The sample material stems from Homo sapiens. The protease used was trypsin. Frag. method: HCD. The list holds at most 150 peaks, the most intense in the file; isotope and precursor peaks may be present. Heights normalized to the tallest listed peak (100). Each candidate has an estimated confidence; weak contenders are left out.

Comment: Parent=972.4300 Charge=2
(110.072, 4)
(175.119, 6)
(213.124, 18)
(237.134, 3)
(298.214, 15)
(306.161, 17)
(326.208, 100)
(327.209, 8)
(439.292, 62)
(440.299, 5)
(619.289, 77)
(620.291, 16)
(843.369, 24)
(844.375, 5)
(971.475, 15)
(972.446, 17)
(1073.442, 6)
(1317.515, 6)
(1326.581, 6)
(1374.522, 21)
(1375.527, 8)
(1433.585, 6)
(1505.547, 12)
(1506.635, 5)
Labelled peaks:
y1 +R 175.119
y2 +M 306.161
y5 +PSE 619.289
y7 +SH 843.369
y9 +DD 1073.442
y11 +ED 1317.515
y12 +G 1374.522
y13 +M 1505.547
b2 +[Acetyl]-GI 213.124
b3 +I 326.208
b4 +I 439.292
a3 298.214
imm(H) 110.072
b3 isotope 327.209
b4 isotope 440.299
y5 isotope 620.291
y7 isotope 844.375
y12 isotope 1375.527
Assignment: [Acetyl]-GIIIMGEDDDSHPSEMR
Match probability: 99%
Formula: C79H126N22O31S2
Error: +2.8 ppm
Intensity explained: 89%
Protein: PITH domain-containing protein 1 (PITHD1, Q9GZP4)
Location: 90-106
Observed mass: 1942.845 Da
Order not fixed by the main ion series: G1-I2, E7-D8, S11-H12, P13-E15